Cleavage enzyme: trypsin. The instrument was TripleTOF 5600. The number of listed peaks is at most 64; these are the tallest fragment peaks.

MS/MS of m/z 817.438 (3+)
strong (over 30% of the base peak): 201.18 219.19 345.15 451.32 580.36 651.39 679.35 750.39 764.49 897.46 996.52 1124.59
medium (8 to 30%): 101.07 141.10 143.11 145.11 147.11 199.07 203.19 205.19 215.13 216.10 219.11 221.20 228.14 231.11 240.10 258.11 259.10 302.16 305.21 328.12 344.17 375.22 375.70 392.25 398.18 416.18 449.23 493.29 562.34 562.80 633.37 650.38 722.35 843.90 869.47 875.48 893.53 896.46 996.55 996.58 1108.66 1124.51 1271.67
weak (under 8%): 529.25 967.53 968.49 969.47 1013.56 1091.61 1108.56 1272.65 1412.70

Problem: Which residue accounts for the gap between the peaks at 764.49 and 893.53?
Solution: Subtraction gives 129.04, which matches the residue mass of glutamate (E) (129.04).

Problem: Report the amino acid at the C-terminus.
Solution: K = lysine.

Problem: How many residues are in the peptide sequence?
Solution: Length: 17 residues.

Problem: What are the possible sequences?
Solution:
1) [iTRAQ8plex]-STGEAFVQFASQEIAEK[iTRAQ8plex] (99%)

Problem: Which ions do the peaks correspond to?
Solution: 216.10 is int(SQ), 219.11 is int(AF), 305.21 is whole tag, 392.25 is b1, 451.32 is y1, 493.29 is b2, 562.34 is y2-H2O, 580.36 is y2, 651.39 is y3, 679.35 is b4, 750.39 is b5, 764.49 is y4, 869.47 is a6, 893.53 is y5, 897.46 is b6, 996.52 is b7, 1091.61 is y7-NH3, 1124.59 is b8, 1271.67 is b9, 1412.70 is b11-NH3